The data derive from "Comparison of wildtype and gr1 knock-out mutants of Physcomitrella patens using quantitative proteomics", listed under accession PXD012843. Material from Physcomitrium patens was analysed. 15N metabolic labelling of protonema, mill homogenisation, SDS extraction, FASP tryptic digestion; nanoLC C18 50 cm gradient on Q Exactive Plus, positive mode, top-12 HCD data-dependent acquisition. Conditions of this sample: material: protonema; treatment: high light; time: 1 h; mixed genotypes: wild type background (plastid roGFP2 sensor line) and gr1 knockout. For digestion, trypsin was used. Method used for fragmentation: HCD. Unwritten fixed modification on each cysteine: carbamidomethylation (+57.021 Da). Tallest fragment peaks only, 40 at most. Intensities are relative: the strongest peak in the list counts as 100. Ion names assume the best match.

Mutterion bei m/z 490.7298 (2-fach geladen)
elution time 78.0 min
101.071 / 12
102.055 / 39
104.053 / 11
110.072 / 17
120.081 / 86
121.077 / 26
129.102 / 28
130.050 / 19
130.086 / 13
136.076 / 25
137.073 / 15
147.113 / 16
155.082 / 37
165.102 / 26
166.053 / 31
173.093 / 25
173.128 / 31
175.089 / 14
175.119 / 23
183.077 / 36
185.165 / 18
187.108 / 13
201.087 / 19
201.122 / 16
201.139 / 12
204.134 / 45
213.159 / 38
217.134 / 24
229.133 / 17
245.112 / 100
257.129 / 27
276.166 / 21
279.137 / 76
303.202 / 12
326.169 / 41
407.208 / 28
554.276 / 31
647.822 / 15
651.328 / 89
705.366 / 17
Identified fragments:
a1: 102.055
imm M: 104.053
imm F: 120.081
a2: 173.093
y1: 175.119
b2-18: 183.077
b2: 201.087
y2: 276.166
y5^2: 326.169
y3: 407.208
y4: 554.276
y5: 651.328
Peptide: EAEPFMTR (99%)
Molecular formula: C42H65N11O14S | Error: +1.8 ppm | Bonds covered: 6 of 7 | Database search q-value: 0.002 | Source protein: Pectinesterase (LOC112277422, A0A2K1IDP0) | Species: Physcomitrium patens | Neutral mass: 979.445 Da